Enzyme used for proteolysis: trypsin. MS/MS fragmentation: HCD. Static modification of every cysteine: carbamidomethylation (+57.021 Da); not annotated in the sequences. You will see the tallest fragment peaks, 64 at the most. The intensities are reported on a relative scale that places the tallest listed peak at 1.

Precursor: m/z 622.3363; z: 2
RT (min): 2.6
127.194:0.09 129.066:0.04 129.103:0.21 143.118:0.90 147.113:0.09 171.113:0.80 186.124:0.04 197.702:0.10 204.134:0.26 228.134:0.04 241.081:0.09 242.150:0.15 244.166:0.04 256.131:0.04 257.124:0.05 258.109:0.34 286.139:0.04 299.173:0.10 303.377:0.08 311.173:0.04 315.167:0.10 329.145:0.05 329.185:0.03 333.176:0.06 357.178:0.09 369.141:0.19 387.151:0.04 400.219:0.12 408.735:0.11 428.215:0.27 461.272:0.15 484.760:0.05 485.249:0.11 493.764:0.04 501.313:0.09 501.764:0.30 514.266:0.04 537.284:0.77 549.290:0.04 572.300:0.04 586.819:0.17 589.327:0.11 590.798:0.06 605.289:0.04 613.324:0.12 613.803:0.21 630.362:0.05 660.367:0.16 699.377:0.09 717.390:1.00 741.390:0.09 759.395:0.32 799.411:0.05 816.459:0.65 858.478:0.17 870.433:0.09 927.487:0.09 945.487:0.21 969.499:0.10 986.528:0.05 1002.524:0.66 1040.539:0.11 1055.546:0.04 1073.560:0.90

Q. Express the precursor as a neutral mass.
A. 1242.658 Da. Working: subtract the proton mass 1.00728 from the m/z, then multiply by 2.

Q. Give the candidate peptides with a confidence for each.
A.
1. AVAGEVGAQKEGK: high, 99%

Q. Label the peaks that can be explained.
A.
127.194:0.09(?) 129.066:0.04(int(AG)) 129.103:0.21(y1-H2O) 143.118:0.90(a2) 147.113:0.09(y1) 171.113:0.80(b2) 186.124:0.04(y2-H2O) 197.702:0.10(?) 204.134:0.26(y2) 228.134:0.04(int(VAG)) 241.081:0.09(?) 242.150:0.15(b3) 244.166:0.04(?) 256.131:0.04(?) 257.124:0.05(int(GAQ)) 258.109:0.34(int(AGE)) 286.139:0.04(int(GEV)) 299.173:0.10(b4) 303.377:0.08(?) 311.173:0.04(?) 315.167:0.10(y3-H2O) 329.145:0.05(?) 329.185:0.03(?) 333.176:0.06(y3) 357.178:0.09(int(VAGE)) 369.141:0.19(?) 387.151:0.04(?) 400.219:0.12(y8-NH3++) 408.735:0.11(y8++) 428.215:0.27(b5) 461.272:0.15(y4) 484.760:0.05(?) 485.249:0.11(?) 493.764:0.04(?) 501.313:0.09(?) 501.764:0.30(y10++) 514.266:0.04(?) 537.284:0.77(y11++) 549.290:0.04(?) 572.300:0.04(y5-NH3) 586.819:0.17(y12++) 589.327:0.11(y5) 590.798:0.06(?) 605.289:0.04(?) 613.324:0.12(?) 613.803:0.21(?) 630.362:0.05(?) 660.367:0.16(y6) 699.377:0.09(y7-H2O) 717.390:1.00(y7) 741.390:0.09(?) 759.395:0.32(?) 799.411:0.05(?) 816.459:0.65(y8) 858.478:0.17(?) 870.433:0.09(?) 927.487:0.09(y9-H2O) 945.487:0.21(?) 969.499:0.10(?) 986.528:0.05(?) 1002.524:0.66(y10) 1040.539:0.11(b11) 1055.546:0.04(y11-H2O) 1073.560:0.90(y11)

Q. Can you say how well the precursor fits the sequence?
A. Calc. m/z 622.3357, error +1.0 ppm.

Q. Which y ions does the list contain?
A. y1, y2, y3, y4, y5, y6, y7, y8, y10, y11 and y12.

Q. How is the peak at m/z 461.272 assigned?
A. The peak at m/z 461.272 is assigned to y4, which represents the last 4 residues (KEGK), charge 1+.

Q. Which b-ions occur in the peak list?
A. b2, b3, b4, b5 and b11.